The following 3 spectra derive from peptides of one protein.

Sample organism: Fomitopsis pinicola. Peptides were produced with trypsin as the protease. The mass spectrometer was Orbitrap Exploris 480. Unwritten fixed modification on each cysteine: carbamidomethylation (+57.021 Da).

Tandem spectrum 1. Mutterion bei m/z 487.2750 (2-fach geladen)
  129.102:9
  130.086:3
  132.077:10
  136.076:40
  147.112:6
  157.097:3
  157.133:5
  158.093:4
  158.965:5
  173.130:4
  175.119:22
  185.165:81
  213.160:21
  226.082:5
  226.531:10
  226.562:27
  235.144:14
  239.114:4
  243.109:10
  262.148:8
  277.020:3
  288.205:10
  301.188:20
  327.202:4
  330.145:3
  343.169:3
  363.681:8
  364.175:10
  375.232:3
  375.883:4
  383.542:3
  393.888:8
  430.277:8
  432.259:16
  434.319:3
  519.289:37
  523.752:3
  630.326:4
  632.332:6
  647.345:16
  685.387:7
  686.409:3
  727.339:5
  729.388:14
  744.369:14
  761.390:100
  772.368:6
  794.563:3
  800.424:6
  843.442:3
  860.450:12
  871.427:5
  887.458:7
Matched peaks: 175.119 [y1], 262.148 [y2], 375.232 [y3], 432.259 [y4], 519.289 [y5], 647.345 [y6], 761.390 [y7], 860.450 [y8], 213.160 [b2], 327.202 [b3], 158.093 [y1-NH3], 630.326 [y6-NH3], 744.369 [y7-NH3], 843.442 [y8-NH3], 185.165 [a2], 243.109 [NQ internal]
ID: LVNQSGLSR, probability 0.99

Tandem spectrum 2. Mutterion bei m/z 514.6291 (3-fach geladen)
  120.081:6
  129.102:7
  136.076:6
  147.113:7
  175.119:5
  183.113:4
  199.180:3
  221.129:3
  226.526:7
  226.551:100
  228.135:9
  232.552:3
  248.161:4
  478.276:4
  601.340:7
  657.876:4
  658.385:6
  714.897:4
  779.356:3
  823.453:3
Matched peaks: 147.113 [y1], 248.161 [y2], 478.276 [y4], 601.340 [y10^2+], 657.876 [y11^2+], 714.897 [y12^2+], 228.135 [b2], 129.102 [y1-H2O]
ID: LNLPREELVVMTK, probability 0.99

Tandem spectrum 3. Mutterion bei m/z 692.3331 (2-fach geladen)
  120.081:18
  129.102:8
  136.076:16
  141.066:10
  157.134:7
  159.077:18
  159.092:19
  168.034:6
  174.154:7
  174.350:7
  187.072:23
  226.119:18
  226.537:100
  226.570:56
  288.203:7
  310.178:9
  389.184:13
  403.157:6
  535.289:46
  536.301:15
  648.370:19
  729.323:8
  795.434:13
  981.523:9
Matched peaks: 310.178 [y2], 535.289 [y4], 648.370 [y5], 795.434 [y6], 981.523 [y7], 187.072 [b2], 129.102 [y1-H2O], 159.077 [a2], 226.119 [PQ internal], 389.184 [PQY internal], 120.081 [imm F], 136.076 [imm Y], 159.092 [imm W]
ID: GETDWFLPQYK, probability 0.99

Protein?
NADP-dependent oxidoreductase domain-containing protein (FOMPIDRAFT_1054845, S8EYW1, Fomitopsis schrenkii).

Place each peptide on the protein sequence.
LNLPREELVVMTK (83-95), LVNQSGLSR (120-128), GETDWFLPQYK (256-266).

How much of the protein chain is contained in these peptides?
Coverage 10% (33/347 residues).